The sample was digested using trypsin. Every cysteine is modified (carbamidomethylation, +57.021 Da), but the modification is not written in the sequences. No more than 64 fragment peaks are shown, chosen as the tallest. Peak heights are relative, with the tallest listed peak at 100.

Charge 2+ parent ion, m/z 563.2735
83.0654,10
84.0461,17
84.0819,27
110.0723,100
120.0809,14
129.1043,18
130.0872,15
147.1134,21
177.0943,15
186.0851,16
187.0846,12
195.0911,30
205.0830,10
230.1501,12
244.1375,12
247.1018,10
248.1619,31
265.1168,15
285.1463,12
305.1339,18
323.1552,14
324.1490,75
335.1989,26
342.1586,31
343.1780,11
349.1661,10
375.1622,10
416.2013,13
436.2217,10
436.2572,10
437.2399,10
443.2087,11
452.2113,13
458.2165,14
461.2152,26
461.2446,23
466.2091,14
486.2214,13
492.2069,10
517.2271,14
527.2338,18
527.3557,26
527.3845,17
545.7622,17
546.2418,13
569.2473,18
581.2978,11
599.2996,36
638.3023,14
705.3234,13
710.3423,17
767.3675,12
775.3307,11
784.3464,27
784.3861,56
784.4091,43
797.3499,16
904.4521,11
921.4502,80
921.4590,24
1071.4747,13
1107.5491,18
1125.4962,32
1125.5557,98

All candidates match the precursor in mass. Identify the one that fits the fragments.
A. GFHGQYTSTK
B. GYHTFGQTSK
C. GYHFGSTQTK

The answer is A. Matches (b and y ions) = 10 for A, 2 for B and 2 for C.

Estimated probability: 99%
Identified fragments: 110.0723: immonium H, 921.4502: y8, 324.1490: b3-18, 784.3861: y7, 599.2996: y5, 342.1586: b3, 248.1619: y2, 195.0911: internal HG, 84.0819: immonium K-17, 461.2152: y8^2+, 335.1989: y3, 147.1134: y1, 129.1043: y1-18, 527.2338: b5, 84.0461: immonium Q-17, 710.3423: y6-17, 186.0851: internal GQ, 265.1168: internal YT, 130.0872: y1-17, 120.0809: immonium F, 452.2113: y8-18^2+, 230.1501: y2-18, 187.0846: b2-18, 767.3675: y7-17, 581.2978: y5-18, 904.4521: y8-17, 436.2572: y4